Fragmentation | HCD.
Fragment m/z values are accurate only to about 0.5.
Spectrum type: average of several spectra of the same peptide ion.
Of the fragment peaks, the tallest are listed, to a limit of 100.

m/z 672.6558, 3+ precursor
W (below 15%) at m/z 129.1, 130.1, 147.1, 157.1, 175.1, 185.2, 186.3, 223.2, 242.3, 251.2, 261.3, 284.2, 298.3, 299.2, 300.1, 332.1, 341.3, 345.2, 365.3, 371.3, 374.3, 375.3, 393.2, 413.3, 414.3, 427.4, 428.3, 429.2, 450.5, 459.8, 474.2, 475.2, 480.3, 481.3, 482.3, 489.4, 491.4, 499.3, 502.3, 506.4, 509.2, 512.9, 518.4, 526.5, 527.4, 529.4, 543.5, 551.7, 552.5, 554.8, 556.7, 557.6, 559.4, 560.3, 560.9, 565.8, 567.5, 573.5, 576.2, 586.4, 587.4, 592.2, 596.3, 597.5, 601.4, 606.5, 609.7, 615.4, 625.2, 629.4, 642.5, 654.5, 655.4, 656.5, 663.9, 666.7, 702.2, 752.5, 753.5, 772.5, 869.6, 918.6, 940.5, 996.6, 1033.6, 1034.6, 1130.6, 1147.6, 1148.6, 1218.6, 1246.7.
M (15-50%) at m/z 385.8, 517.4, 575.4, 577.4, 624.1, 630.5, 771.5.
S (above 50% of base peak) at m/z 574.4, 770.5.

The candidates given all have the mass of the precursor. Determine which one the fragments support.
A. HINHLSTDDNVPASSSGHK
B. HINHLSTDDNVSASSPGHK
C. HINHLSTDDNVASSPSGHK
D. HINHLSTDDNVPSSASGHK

The peptide is HINHLSTDDNVPSSASGHK (D).

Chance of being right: 0.99
Explained peaks:
147.1: y1+
223.2: a2+
251.2: b2+
284.2: y2+
341.3: y3+
365.3: b3+
385.8: y8++
428.3: y4+
459.8: b8++
481.3: y5-H2O+
499.3: y5+
502.3: b4+
517.4: b9++
551.7: y16+++
574.4: b10++
586.4: y6+
615.4: b5+
624.1: b11++ or b18+++
655.4: y7-H2O+
752.5: y8-H2O+
770.5: y8+
771.5: y8+ iso1
869.6: y9+
918.6: b8+
1033.6: b9+
1034.6: b9+ iso1
1147.6: b10+
1148.6: b10+ iso1
1246.7: b11+